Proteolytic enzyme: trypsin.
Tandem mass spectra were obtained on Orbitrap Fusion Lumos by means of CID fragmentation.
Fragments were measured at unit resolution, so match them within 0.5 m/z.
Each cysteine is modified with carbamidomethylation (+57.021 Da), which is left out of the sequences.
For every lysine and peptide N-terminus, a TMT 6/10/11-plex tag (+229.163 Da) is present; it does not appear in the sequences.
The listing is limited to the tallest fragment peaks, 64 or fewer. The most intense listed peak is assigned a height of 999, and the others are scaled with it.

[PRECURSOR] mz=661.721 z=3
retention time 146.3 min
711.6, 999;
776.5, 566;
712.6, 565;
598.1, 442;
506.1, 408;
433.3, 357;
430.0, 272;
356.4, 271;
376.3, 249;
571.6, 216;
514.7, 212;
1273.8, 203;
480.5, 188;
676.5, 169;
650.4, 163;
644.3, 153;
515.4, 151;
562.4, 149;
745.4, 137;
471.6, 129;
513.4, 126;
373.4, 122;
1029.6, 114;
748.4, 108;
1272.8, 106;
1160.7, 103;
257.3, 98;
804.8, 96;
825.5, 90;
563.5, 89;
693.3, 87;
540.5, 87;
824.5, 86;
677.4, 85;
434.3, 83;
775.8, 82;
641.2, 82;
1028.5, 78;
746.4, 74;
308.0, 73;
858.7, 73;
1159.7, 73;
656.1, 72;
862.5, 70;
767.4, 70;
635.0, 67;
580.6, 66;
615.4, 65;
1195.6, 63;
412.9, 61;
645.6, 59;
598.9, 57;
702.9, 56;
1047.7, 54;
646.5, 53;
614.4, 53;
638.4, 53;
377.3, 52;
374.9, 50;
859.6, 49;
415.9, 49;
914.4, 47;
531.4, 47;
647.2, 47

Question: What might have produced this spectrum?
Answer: LCNQITSLLPTHK (near certain)

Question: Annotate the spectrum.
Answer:
| m/z | ion |
|---|---|
| 711.6 | y4 |
| 712.6 | y4 13C |
| 430.0 | b5++ |
| 356.4 | y4++ |
| 376.3 | y1 |
| 571.6 | b8-H2O++ |
| 480.5 | b6++ |
| 676.5 | b10-H2O++ |
| 745.4 | b4 |
| 471.6 | b6-H2O++ |
| 513.4 | y2 |
| 373.4 | b4++ |
| 1029.6 | b7-NH3 |
| 1272.8 | b9 |
| 257.3 | y2++ |
| 804.8 | b12++ |
| 824.5 | y5 |
| 1028.5 | b7-H2O |
| 746.4 | b4 13C |
| 1159.7 | b8 |
| 580.6 | b8++ |
| 412.9 | y5++ |
| 614.4 | y3 |
| 377.3 | y1 13C |

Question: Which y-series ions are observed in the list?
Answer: y1, y2, y3, y4 and y5.

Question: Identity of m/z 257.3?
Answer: The ion at m/z 257.3 is y2++, corresponding to the last 2 residues (HK), charge 2+.

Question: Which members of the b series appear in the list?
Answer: b4, b5, b6, b8, b9 and b12.